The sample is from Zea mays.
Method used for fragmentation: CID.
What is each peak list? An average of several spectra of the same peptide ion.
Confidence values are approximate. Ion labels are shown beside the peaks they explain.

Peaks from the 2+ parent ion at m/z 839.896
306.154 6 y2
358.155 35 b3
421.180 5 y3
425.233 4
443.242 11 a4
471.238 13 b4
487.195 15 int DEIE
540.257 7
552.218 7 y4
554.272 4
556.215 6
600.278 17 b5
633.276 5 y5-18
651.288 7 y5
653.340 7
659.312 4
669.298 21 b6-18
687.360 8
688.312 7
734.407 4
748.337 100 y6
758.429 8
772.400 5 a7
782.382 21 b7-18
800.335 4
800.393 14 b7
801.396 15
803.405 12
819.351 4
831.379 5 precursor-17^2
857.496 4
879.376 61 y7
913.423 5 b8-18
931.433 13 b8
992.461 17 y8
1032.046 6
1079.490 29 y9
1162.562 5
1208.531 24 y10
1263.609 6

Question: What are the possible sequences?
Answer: IDEIESLMPVMDMR
Confidence: 0.99

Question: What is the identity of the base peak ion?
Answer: What appears at m/z 748.337 is y6, namely the last 6 residues (PVMDMR), charge 1+.

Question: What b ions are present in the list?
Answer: b3, b4, b5, b7 and b8.